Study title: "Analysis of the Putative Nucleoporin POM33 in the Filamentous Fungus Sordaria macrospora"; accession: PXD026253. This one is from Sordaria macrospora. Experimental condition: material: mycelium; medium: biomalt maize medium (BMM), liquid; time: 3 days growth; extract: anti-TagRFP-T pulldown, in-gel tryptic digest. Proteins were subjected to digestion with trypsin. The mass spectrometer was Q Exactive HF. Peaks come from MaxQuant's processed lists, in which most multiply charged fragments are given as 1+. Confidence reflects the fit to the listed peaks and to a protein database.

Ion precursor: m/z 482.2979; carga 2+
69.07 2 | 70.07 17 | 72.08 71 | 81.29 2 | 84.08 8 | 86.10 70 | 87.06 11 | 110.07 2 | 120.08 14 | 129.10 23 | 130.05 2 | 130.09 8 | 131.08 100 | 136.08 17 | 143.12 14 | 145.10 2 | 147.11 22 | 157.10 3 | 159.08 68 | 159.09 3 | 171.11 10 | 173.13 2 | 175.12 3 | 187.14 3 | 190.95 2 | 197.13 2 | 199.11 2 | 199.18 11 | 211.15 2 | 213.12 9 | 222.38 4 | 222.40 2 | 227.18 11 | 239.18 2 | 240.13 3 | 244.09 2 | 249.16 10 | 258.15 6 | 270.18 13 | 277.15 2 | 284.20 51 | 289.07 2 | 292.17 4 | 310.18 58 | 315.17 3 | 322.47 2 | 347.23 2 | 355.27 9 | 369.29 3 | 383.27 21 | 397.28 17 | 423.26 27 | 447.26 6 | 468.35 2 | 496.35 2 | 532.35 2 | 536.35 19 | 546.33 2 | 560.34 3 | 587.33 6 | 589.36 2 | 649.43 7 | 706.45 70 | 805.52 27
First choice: SAVGIIIYK [0.99]
Mods: none; Elemental formula: C46H78N10O12; Calculated mass: 962.5801 Da; Bonds covered: 7 of 8; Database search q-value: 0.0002; Neutral mass: 962.581 Da
Assignments:
131.08,a2
72.08,immonium V
86.10,immonium L/I
706.45,y6
159.08,b2
310.18,y2
284.20,int(GII)
423.26,y3
805.52,y7
129.10,y1-18
147.11,y1
383.27,int(VGII)
536.35,y4
136.08,immonium Y
397.28,int(GIII)
143.12,int(AV-28)
270.18,int(VGI)
227.18,int(II)
199.18,int(II-28)
249.16,int(IY-28)
171.11,int(AV)
84.08,immonium K-17
130.09,y1-17
649.43,y5
258.15,b3
292.17,y2-18
315.17,b4
240.13,b3-18
157.10,int(VG)
277.15,int(IY)